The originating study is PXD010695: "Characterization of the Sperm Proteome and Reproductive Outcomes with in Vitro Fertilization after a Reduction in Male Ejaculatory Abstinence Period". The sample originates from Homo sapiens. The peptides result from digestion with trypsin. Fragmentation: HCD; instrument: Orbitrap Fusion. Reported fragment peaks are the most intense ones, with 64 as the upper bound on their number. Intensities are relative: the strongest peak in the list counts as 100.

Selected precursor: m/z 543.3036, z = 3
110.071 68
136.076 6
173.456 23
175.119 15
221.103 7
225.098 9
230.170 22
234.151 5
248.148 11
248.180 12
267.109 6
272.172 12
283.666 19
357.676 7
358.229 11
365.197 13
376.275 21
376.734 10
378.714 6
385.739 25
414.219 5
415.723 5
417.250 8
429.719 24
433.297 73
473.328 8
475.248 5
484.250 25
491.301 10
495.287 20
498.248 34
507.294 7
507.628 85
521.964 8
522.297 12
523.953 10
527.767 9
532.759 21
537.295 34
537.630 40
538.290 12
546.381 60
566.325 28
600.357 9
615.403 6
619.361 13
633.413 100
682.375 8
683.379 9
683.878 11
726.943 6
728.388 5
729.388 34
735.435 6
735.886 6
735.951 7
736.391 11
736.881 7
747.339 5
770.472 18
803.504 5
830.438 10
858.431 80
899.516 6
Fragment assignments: 633.413 y4 | 858.431 b5 | 433.297 y2 | 110.071 imm H | 546.381 y3 | 537.630 precursor-NH3+++ | 729.388 b4 | 498.248 b6++ | 537.295 precursor-H2O+++ | 566.325 b3 | 385.739 y5++ | 429.719 b5++ | 230.170 cleaved tag | 532.759 b7-H2O++ | 376.275 y1 | 495.287 b2 | 283.666 b3++ | 770.472 y5 | 365.197 b4++ | 248.148 b2++ | 358.229 b1 | 830.438 a5 | 376.734 y5-H2O++ | 225.098 HS internal | 615.403 y4-H2O | 136.076 imm Y | 899.516 y6 | 267.109 EH internal
Shortlist:
- [TMT6plex]-QHAYEHSLGK[TMT6plex] | secure
Chemical formula: C67[13C]8H116N18[15N]2O20 | Calculated mass: 1626.8884 Da | Organism: Homo sapiens | Measured neutral mass: 1626.889 Da